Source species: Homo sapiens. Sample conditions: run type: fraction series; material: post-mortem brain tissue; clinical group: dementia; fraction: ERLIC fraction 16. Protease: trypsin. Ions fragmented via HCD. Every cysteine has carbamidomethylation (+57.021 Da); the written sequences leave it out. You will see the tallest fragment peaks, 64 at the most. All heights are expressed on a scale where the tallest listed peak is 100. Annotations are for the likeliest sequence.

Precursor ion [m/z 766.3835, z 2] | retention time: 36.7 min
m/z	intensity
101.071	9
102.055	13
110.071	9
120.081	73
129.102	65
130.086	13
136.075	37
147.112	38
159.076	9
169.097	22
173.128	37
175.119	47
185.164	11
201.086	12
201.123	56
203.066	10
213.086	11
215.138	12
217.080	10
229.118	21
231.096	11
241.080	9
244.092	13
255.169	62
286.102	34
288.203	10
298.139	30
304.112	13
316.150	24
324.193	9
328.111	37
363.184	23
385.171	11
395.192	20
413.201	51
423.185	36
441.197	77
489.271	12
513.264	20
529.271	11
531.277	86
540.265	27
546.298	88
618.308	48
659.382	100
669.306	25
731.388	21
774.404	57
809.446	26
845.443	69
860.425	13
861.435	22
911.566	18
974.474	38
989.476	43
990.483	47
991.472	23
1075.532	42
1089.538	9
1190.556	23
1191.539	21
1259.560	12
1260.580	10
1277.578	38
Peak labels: {"175.12": "y1", "288.20": "y2", "489.27": "y4", "546.30": "y5", "659.38": "y6", "774.40": "y7", "845.44": "y8", "974.47": "y9", "1075.53": "y10", "1190.56": "y11", "1277.58": "y12", "255.17": "b2", "529.27": "y5-NH3", "1259.56": "y12-H2O", "1260.58": "y12-NH3", "324.19": "b3-H2O", "540.27": "b5-H2O", "669.31": "b6-H2O", "286.10": "SDT-H2O internal", "298.14": "ISD-H2O internal", "304.11": "SDT internal", "316.15": "ISD internal", "102.06": "imm(E)"}
Candidate: [Acetyl]-VISDTEADIGSNLR
Confidence: 99%
Molecular formula: C63H106N18O26
Precursor mass error: -0.1 ppm
Matched intensity: 41%
Bond coverage: 11 of 13
Neutral mass: 1530.752 Da